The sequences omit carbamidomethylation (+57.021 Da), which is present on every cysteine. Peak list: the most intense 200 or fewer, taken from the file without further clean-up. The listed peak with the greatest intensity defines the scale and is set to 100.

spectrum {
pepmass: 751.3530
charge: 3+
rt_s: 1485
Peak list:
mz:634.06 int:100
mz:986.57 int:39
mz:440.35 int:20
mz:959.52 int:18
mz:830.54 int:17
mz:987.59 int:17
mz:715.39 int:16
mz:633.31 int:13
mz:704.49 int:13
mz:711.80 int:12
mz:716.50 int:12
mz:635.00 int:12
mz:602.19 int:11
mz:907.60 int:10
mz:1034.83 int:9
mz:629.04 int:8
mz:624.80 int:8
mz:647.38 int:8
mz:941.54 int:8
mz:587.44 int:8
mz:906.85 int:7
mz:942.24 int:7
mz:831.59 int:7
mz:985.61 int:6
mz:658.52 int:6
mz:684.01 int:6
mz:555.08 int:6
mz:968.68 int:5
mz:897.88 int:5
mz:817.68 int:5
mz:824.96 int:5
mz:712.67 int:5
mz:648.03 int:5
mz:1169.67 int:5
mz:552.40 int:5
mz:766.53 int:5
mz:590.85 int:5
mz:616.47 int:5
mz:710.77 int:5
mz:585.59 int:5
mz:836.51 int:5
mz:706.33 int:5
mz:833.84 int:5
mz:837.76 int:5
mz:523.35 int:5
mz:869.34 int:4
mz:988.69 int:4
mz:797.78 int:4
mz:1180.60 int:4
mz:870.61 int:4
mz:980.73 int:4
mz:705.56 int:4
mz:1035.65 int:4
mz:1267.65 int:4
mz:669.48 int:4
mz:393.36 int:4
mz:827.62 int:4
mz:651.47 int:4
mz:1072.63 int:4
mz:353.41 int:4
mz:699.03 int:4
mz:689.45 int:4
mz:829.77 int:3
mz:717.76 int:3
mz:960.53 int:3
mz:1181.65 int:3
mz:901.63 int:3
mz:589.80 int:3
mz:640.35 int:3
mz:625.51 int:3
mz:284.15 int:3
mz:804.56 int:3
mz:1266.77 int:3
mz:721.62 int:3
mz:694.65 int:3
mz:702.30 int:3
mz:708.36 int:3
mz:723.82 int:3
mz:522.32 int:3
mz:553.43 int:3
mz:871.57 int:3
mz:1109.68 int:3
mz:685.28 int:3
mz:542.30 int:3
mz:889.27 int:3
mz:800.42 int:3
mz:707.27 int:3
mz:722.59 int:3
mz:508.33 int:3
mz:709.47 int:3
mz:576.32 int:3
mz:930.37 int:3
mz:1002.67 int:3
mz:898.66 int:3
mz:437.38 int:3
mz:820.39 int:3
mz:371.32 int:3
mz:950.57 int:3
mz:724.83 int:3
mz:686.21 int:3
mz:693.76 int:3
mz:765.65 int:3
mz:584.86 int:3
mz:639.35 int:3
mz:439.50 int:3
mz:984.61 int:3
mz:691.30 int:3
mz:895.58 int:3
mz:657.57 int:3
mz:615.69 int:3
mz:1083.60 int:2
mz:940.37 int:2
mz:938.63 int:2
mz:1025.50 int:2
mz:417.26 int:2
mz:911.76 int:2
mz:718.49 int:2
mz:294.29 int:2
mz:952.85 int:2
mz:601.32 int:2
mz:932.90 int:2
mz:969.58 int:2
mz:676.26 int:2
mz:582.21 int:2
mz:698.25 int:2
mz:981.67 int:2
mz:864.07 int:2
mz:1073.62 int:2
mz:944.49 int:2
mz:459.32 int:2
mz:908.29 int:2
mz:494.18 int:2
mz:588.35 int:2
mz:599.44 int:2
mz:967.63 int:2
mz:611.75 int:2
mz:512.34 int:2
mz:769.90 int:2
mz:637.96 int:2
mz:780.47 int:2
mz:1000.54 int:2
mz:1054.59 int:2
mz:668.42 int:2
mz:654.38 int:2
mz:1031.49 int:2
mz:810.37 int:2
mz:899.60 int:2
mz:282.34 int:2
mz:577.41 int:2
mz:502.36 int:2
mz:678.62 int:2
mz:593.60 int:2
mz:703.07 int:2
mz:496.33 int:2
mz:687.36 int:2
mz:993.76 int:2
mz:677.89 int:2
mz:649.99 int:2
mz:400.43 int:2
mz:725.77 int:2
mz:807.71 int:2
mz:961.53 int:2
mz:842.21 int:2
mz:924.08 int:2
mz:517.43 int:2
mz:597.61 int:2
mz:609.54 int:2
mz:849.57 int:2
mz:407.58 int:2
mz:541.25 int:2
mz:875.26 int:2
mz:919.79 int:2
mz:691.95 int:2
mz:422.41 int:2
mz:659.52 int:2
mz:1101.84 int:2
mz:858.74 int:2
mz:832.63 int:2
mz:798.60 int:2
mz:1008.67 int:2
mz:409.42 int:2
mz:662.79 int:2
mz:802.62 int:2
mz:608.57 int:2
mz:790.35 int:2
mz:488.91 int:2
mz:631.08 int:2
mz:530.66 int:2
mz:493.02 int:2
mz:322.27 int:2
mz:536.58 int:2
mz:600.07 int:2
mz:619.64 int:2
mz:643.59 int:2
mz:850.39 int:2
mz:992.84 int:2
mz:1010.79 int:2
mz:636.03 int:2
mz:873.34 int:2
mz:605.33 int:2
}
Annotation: 440.35 y4, 587.44 y5 +M[+15.9949], 658.52 y6 +A, 715.39 y7 +G, 830.54 y8 +D, 959.52 y9 +E, 1072.63 y10 +L, 1169.67 y11 +P, 1266.77 y12 +P, 634.06 y12^2, 371.32 b3 +SPW, 986.57 b8, 1083.60 b9 +P, 1180.60 b10 +P, 647.38 b11^2 +L, 711.80 b12^2 +E, 941.54 y17^2 or y9-H2O, 1034.83 y18^2 or b19^2, 588.35 y5 isotope, 659.52 y6 isotope, 831.59 y8 isotope, 960.53 y9 isotope, 987.59 b8 isotope, 1073.62 y10 isotope, 1181.65 b10 isotope
Putative peptide: SPWSNK[+8.0142]YDPPLEDGAM[+15.9949]PSAR[+10.0083]
Match confidence: near certain, 99%
Lower-ranked matches: -
Modified residues: a heavy SILAC label on K6, oxidation on M16 and a heavy SILAC label on R20
Elemental formula: C85[13C]12H144N20[15N]6O33S
Precursor error: +1.7 ppm
Cleavages seen: 10 of 19
Taxon: Mus musculus
Measured neutral mass: 2251.037 Da
Order not shown by the fragments: S1-W3, S4-D8, P17-R20

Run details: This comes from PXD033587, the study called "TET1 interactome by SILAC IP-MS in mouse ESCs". The sample material stems from Mus musculus. Sample conditions: material: embryonic stem cells; silac mix: empty vector IP (light) vs Tet1 FLAG IP (heavy). The peptides result from digestion with trypsin. Precursors were fragmented using CID; instrument: LTQ Orbitrap Velos. Low-resolution MS/MS; allow 0.5 m/z on fragment masses.